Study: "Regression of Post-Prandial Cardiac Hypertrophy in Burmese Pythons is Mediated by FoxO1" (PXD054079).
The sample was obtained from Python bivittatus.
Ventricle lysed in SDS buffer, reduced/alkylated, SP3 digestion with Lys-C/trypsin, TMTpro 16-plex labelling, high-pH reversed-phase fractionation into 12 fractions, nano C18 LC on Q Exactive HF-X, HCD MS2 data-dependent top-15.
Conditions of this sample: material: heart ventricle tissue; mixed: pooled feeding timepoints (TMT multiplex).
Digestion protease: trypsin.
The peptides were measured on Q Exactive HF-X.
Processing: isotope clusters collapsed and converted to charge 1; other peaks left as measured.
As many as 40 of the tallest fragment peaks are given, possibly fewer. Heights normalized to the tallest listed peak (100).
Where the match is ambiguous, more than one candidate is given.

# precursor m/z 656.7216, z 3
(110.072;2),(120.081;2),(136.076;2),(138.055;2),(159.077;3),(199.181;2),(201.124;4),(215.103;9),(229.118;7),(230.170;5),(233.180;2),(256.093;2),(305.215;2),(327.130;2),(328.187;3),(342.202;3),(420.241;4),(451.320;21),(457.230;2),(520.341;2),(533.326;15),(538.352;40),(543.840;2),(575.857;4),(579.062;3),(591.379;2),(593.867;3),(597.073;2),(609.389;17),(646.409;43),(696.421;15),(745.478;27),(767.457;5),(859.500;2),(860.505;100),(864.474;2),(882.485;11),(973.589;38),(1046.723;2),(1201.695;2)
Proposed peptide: [+304.2071]-DLLVDLIDASASK[+304.2071], almost certain, 99%
PTMs: a TMTpro tag on the N-terminus and a TMTpro tag on K13
Formula: C75[13C]14H152N16[15N]4O28
Error: -0.3 ppm
Backbone bonds with an ion: 12 of 12
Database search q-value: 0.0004
Source protein: Plexin-D1 (PLXND1, A0A9F5IL15)
Species: Python bivittatus
Order not shown by the fragments: none
Peak annotations:
(110.072;2) "unknown",(120.081;2) "unknown",(136.076;2) "unknown",(138.055;2) "unknown",(159.077;3) "internal-AS",(199.181;2) "unknown",(201.124;4) "internal-DL-CO",(215.103;9) "internal-VD",(229.118;7) "internal-DL",(230.170;5) "unknown",(233.180;2) "unknown",(256.093;2) "unknown",(305.215;2) "tag ion",(327.130;2) "unknown",(328.187;3) "internal-LVD",(342.202;3) "internal-DLI",(420.241;4) "b1",(451.320;21) "y1",(457.230;2) "internal-DLID",(520.341;2) "y2-H2O",(533.326;15) "b2",(538.352;40) "y2",(543.840;2) "unknown",(575.857;4) "unknown",(579.062;3) "unknown",(591.379;2) "y3-H2O",(593.867;3) "unknown",(597.073;2) "unknown",(609.389;17) "y3",(646.409;43) "b3",(696.421;15) "y4",(745.478;27) "b4",(767.457;5) "y5",(859.500;2) "unknown",(860.505;100) "b5",(864.474;2) "y6-H2O",(882.485;11) "y6",(973.589;38) "b6",(1046.723;2) "unknown",(1201.695;2) "b8"